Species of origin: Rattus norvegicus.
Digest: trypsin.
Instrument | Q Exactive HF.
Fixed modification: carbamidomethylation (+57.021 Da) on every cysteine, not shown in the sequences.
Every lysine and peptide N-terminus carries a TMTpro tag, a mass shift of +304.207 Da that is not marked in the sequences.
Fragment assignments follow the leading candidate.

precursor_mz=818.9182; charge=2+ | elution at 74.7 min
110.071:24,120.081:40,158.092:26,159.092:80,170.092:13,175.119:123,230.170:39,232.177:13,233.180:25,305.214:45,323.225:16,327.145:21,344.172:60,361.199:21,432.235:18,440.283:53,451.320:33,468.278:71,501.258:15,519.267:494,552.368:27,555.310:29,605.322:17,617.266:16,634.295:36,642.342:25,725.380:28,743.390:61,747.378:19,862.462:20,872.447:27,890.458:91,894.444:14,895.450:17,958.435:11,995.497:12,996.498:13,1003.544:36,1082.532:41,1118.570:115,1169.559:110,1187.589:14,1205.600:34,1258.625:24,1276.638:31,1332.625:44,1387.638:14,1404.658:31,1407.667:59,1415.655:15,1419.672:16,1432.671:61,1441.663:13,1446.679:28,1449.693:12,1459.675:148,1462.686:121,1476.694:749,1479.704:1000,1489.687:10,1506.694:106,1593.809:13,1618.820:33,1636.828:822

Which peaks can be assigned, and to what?
- 175.119: y1+ +R
- 361.199: y2+ +W
- 432.235: y3+ +A
- 519.267: y4+ +S
- 634.295: y5+ +D
- 747.378: y6+ +L
- 894.444: y7+ +F
- 995.497: y8+ +T
- 1082.532: y9+ +S
- 1169.559: y10+ +S
- 468.278: b1+ +Y
- 555.310: b2+ +S
- 642.342: b3+ +S
- 743.390: b4+ +T
- 890.458: b5+ +F
- 1003.544: b6+ +L
- 1118.570: b7+ +D
- 1205.600: b8+ +S
- 1276.638: b9+ +A
- 158.092: y1-NH3+
- 344.172: y2-NH3+
- 501.258: y4-H2O+
- 617.266: y5-NH3+
- 725.380: b4-H2O+
- 872.447: b5-H2O+
- 1187.589: b8-H2O+
- 1258.625: b9-H2O+
- 440.283: a1+
- 862.462: a5+
- 1636.828: precursor+
- 120.081: imm. F
- 159.092: imm. W
- 305.214: cleaved tag
- 996.498: y8+ iso1

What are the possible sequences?
1) YSSTFLDSAWR, 0.99